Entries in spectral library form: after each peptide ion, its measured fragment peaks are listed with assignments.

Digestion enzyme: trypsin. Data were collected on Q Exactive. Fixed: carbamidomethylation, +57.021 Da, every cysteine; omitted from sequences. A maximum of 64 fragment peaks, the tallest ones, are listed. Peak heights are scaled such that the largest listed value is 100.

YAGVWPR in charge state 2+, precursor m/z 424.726
101.071:1 / 102.056:4 / 104.054:1 / 110.072:7 / 112.088:2 imm. R-NH3 / 115.087:4 / 116.071:3 / 119.050:6
120.081:7 / 129.103:13 internal GV-CO / 130.050:2 / 130.087:3 / 132.081:1 / 136.076:100 imm. Y / 140.082:2 / 143.119:1
147.044:2 / 147.077:1 / 147.113:3 / 157.098:1 internal GV / 159.092:19 imm. W / 162.092:1 / 170.061:2 / 175.120:24 y(1)
187.145:3 / 199.181:2 / 207.113:26 a(2) / 212.140:2 / 215.139:1 / 223.109:4 / 226.083:1 / 226.120:2
226.156:3 / 228.136:2 internal AGV / 233.128:4 / 235.109:9 b(2) / 244.094:2 / 255.146:21 y(2)-NH3 / 259.124:3 / 261.124:4
271.177:4 / 272.173:10 y(2) / 288.203:14 / 292.131:4 b(3) / 297.193:3 / 311.220:3 / 315.178:6 / 332.162:7
371.211:3 / 389.219:1 / 401.289:6 / 403.200:5 / 441.226:4 y(3)-NH3 / 458.253:9 y(3) / 460.254:5 / 530.332:4
531.293:12 / 557.325:1 y(4) / 614.344:32 y(5) / 627.346:3 / 630.366:2 / 644.372:4 / 685.381:22 y(6)
Estimated confidence: 0.99

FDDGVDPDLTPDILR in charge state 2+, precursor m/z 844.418
101.072:3 / 110.072:9 / 120.081:77 imm. F / 129.103:19 / 130.086:8 / 136.076:31 / 143.118:4 / 147.113:11
159.092:4 / 171.077:22 / 175.119:18 y(1) / 185.093:3 internal DP-CO / 199.181:5 / 201.123:4 / 207.099:8 / 213.087:18 internal DP
217.097:5 / 219.080:18 / 223.107:3 / 226.118:9 / 228.135:3 / 230.078:6 / 233.129:48 / 235.109:8 a(2)
244.131:8 / 247.076:4 / 261.123:13 / 261.153:12 / 263.103:8 b(2) / 288.082:12 internal DDG / 288.202:5 y(2) / 301.115:3
304.130:3 / 326.171:11 internal PDL / 328.116:4 internal DPD / 341.145:3 / 343.160:3 / 348.156:6 / 359.156:6 / 361.115:3
378.130:4 b(3) / 387.152:5 internal DDGV / 392.198:4 / 401.289:19 y(3) / 443.928:4 / 445.173:3 / 449.204:5 / 463.183:23
506.226:11 / 562.250:3 / 596.342:4 y(5)-NH3 / 613.367:20 y(5) / 621.269:13 / 709.322:3 / 714.413:13 y(6) / 734.355:6
827.500:36 y(7) / 881.416:11 / 957.556:3 / 980.474:3 / 1039.581:100 y(9) / 1154.600:18 y(10) / 1182.538:6 / 1556.745:4
Estimated confidence: 0.99